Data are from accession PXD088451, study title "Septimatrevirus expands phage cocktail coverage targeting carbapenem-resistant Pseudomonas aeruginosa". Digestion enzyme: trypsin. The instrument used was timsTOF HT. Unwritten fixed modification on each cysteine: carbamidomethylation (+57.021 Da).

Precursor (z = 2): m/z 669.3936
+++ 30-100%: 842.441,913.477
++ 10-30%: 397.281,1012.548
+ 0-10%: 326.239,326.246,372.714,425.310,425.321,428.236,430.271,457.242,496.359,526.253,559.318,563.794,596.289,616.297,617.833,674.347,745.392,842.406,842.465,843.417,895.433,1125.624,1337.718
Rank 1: VLLVAPADEIAAR - confident, 99%
Modified residues: none
Molecular formula: C60H104N16O18
Bonds covered: 8 of 12
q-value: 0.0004
Precursor neutral mass: 1336.773 Da
Termini: one end was not made by the enzyme
Order not fixed by the main ion series: V1-L2, I10-R13
Fragment ions:
430.271  y_4
559.318  y_5 +E
674.347  y_6 +D
745.392  y_7 +A
842.441  y_8 +P
913.477  y_9 +A
457.242  y_9++
1012.548  y_10 +V
1125.624  y_11 +L
326.246  b_3 +VLL
425.310  b_4 +V
496.359  b_5 +A
397.281  int(LLVA)
526.253  int(PADEI)